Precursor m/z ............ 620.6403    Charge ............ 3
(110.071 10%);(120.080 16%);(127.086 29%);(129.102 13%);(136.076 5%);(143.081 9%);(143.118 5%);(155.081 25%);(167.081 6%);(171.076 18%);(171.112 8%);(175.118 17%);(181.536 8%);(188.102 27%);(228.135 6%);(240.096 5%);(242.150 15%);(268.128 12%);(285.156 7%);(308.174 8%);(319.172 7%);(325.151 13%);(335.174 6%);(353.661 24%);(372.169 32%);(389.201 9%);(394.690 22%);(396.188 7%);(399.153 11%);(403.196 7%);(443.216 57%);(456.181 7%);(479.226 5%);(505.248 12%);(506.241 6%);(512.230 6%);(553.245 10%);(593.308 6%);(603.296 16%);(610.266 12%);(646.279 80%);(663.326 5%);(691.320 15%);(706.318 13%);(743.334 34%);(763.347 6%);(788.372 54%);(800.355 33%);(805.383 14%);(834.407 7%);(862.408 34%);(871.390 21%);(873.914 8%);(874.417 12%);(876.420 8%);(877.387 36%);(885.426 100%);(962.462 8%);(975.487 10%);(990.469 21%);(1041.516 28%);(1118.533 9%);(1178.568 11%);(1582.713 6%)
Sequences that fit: {"IGPEGDLHGVPPGEC[Carbamidomethyl]AVR": "99%"}
Modified residues: carbamidomethylation on C15
Elemental formula: C79H126N24O26S
Theoretical neutral mass: 1858.8996 Da
Precursor mass error: -0.3 ppm
Source protein: Betaine--homocysteine S-methyltransferase 1 (Bhmt, O35490)
Protein positions: 187-204
Taxon: Mus musculus
Observed mass: 1858.899 Da
Fragment ions: [(110.07, "Imm-H"), (143.12, "a2"), (171.11, "b2"), (175.12, "y1"), (308.17, "internal LHG"), (394.69, "y7 2+"), (399.15, "internal PEGD"), (443.22, "y8 2+"), (505.25, "y4"), (691.32, "y6"), (788.37, "y7"), (834.41, "b17-H2O 2+"), (873.91, "y17 2+"), (874.42, "y17 2+ iso1"), (876.42, "b9"), (885.43, "y8"), (975.49, "b10"), (1041.52, "y10"), (1178.57, "y11")]

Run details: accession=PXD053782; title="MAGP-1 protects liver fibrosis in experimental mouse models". The sample was prepared from Mus musculus. Conditions of this sample: material: liver extracellular matrix scaffold; genotype: wild type (Mfap2+/+ littermate); treatment: carbon tetrachloride (CCl4) injection; time: 8 weeks of CCl4; extract: decellularized insoluble matrix, in-solution digest. Digestion protease: trypsin. The measurements used LTQ Orbitrap Elite as the mass spectrometer and HCD for fragmentation.